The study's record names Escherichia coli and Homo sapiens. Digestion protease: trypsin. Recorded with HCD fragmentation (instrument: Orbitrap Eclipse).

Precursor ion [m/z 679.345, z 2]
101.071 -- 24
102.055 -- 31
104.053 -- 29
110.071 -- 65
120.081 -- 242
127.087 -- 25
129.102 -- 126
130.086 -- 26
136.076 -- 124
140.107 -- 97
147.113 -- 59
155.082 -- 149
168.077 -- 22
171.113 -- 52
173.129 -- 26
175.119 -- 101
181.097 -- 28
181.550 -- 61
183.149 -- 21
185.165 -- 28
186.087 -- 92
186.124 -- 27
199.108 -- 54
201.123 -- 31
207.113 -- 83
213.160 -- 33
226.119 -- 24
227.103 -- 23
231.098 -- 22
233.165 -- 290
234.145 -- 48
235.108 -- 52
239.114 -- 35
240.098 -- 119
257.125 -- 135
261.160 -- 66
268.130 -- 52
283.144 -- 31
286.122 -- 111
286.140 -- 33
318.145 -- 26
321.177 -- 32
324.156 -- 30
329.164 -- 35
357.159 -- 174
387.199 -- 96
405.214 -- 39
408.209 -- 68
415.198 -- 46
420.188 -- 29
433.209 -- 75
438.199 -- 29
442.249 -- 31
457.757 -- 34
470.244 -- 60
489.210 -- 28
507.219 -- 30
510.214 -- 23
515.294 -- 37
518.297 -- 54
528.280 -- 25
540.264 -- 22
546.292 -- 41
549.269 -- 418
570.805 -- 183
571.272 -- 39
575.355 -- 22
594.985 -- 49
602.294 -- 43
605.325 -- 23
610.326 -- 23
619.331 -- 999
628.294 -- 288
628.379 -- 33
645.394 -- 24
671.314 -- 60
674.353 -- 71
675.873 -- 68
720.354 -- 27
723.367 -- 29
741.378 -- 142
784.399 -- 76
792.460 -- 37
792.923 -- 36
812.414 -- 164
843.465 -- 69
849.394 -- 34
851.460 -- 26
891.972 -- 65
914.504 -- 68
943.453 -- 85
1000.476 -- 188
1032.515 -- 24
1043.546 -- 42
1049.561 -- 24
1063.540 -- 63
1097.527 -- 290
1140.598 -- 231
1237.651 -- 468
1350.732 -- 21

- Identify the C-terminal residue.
  Lysine [K].

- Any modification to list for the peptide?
  No, none to report.

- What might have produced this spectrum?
  FLPGMAIGYSSSK [almost certain, 99%]

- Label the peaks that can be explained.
  549.269 (y11^2), 233.165 (a2), 1097.527 (y11), 628.294 (y6), 120.081 (immonium F), 1000.476 (y10), 357.159 (internal PGMA), 812.414 (y8), 741.378 (y7), 129.102 (y1-18), 136.076 (immonium Y), 286.122 (internal PGM), 943.453 (y9), 408.209 (y4), 261.160 (b2), 470.244 (internal PGMAI), 147.113 (y1), 234.145 (y2), 405.214 (internal AIGY), 571.272 (y5), 321.177 (y3), 104.053 (immonium M), 723.367 (y7-18), 130.086 (y1-17), 540.264 (y11-18^2)

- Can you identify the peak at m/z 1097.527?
  Ion y11 is the peak at m/z 1097.527: the last 11 residues (PGMAIGYSSSK), charge 1+.

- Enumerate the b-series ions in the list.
  b2.